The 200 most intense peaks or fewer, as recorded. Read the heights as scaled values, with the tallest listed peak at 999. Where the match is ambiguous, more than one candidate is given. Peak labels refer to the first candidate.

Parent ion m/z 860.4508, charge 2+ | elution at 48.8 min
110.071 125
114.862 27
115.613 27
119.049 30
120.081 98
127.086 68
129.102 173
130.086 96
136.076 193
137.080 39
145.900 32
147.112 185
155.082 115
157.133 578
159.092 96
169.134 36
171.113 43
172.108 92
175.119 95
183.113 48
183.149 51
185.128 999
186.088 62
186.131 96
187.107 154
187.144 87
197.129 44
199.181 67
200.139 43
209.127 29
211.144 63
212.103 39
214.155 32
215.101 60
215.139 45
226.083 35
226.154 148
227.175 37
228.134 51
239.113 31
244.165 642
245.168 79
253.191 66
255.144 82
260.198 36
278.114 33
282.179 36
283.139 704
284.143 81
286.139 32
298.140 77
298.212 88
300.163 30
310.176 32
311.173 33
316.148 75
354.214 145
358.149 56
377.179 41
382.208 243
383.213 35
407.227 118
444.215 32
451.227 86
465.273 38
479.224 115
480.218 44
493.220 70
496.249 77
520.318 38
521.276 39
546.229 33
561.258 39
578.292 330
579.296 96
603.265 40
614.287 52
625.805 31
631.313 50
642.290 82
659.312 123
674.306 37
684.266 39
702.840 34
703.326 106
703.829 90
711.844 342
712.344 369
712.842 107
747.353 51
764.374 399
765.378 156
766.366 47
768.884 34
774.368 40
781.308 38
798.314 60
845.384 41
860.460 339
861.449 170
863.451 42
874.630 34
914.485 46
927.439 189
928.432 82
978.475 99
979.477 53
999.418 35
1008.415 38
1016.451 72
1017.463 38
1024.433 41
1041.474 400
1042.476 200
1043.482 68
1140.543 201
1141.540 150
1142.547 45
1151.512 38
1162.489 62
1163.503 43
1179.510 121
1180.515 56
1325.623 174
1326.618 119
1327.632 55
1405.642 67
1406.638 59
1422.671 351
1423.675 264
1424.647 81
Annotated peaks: {"147.11": "y1", "244.17": "y2", "407.23": "y3", "521.28": "y4", "578.29": "y5", "764.37": "y6", "927.44": "y7", "1041.47": "y8", "1140.54": "y9", "1325.62": "y11", "1422.67": "y12", "711.84": "y12(2+)", "185.13": "b2", "298.21": "b3", "129.10": "y1-H2O", "130.09": "y1-NH3", "226.15": "y2-H2O", "561.26": "y5-NH3", "747.35": "y6-NH3", "1405.64": "y12-NH3", "703.33": "y12-NH3(2+)", "157.13": "a2", "127.09": "int PG-CO", "155.08": "int PG", "183.15": "int LP-CO", "186.09": "int GQ", "199.18": "int LL-CO", "200.14": "int QV-CO", "211.14": "int LP", "227.18": "int LL", "228.13": "int QV", "278.11": "int NY", "283.14": "int PGQ", "358.15": "int WGN", "377.18": "int VNY", "382.21": "int PGQV", "496.25": "int PGQVN", "659.31": "int PGQVNY", "136.08": "immonium Y", "159.09": "immonium W", "137.08": "immonium Y 13C", "186.13": "b2 13C", "245.17": "y2 13C", "284.14": "int PGQ 13C", "383.21": "int PGQV 13C", "579.30": "y5 13C", "703.83": "y12-NH3(2+) 13C", "712.34": "y12(2+) 13C", "712.84": "y12(2+) 13C2", "765.38": "y6 13C", "1042.48": "y8 13C", "1043.48": "y8 13C2", "1141.54": "y9 13C", "1142.55": "y9 13C2", "1326.62": "y11 13C", "1327.63": "y11 13C2", "1406.64": "y12-NH3 13C", "1423.68": "y12 13C"}
Ranked matches:
1. ALLPGQVNYWGNYPK - firm
Backbone bonds with an ion: 12 of 14
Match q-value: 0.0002
Stretches of unproven order: A1-L2, G5-Q6

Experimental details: The proteins were cleaved with trypsin. Tandem mass spectra were obtained on Q Exactive by means of HCD fragmentation.